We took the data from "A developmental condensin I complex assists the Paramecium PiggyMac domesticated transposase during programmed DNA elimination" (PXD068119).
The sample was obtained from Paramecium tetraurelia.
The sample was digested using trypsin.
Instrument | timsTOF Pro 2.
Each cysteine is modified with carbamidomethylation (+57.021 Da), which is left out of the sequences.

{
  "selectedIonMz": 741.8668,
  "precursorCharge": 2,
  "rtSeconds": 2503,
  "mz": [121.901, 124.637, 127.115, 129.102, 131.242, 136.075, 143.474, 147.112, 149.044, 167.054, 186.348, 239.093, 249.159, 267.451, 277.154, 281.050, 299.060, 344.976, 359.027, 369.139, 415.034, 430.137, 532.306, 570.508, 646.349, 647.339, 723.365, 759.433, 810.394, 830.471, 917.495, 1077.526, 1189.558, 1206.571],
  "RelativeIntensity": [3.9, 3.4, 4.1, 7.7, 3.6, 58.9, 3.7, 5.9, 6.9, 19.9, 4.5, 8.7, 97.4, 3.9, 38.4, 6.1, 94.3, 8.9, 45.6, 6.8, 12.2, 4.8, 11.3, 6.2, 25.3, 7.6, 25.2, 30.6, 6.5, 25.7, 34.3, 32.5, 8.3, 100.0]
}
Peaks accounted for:
147.112	y1 +K
532.306	y5
646.349	y6 +N
759.433	y7 +L
830.471	y8 +A
917.495	y9 +S
1077.526	y10 +C
1206.571	y11 +E
277.154	b2 +YI
129.102	y1-H2O
249.159	a2
136.075	imm Y
Likeliest peptide: YIECSALNGTNLK
Probability: 50%
Runners-up: YIECSALNGTNIK 50%